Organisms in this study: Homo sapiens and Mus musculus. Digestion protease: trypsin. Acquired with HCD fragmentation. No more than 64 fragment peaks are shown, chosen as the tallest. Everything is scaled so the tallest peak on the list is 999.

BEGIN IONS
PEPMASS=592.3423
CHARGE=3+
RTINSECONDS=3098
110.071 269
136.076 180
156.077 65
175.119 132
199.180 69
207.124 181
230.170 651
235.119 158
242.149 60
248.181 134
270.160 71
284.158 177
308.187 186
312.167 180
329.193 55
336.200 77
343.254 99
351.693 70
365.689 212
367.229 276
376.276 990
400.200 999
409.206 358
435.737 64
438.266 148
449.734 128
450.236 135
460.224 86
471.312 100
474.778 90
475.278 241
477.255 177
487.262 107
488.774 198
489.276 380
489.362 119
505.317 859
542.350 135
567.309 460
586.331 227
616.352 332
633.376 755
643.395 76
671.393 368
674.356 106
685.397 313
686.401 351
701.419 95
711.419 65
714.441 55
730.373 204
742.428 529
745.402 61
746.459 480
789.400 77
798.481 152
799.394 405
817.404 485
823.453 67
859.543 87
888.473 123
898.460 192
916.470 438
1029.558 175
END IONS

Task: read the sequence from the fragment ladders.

The precursor is at m/z 592.3423, its charge is 3+, and its neutral mass is 1774.005 Da.

y-ion ladder, read starting at the C-terminus, from H2O plus a proton (19.018):
y1 376.276: +357.258 = K(+229.16)
y2 505.317: +129.041 = E
y3 633.376: +128.059 = Q
y4 746.459: +113.083 = L/I
y5 859.543: +113.084 = L/I
Between the last y ion and the whole peptide (MH+): 915.47 = residues not identified by this step

b ladder (N-terminus first), start = proton (1.007):
b1 367.229: +366.222 = H with the terminal +229.16
b2 438.266: +71.037 = A
b3 567.309: +129.043 = E
b4 730.373: +163.064 = Y
b5 817.404: +87.031 = S
b6 916.470: +99.066 = V
b7 1029.558: +113.088 = L/I

The peptide matched here is [+229.1629]-HAEYSVILQEK[+229.1629]; its mass is calculated as 1774.003 Da. Telling L from I takes more than these masses.

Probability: 0.99
Marked peaks:
110.071	immonium H
136.076	immonium Y
230.170	tag ion
242.149	internal LQ
284.158	b3(2+)
308.187	y3-H2O(2+)
365.689	b4(2+)
367.229	b1
376.276	y1
400.200	b5-H2O(2+)
409.206	b5(2+)
438.266	b2
449.734	b6-H2O(2+)
450.236	b6-H2O(2+) iso1
505.317	y2
567.309	b3
616.352	y3-NH3
633.376	y3
730.373	b4
746.459	y4
799.394	b5-H2O
817.404	b5
859.543	y5
888.473	a6
898.460	b6-H2O
916.470	b6
1029.558	b7
Probably mixed in: [+229.1629]-LQAEAPHIVVGTPGR, charge 3, m/z 592.01; its peaks: y1 175.119, y3 329.193, b2 471.312, y5 487.262, b3 542.350, y6 586.331, b4 671.393, y7 685.397, b5 742.428, y8 798.481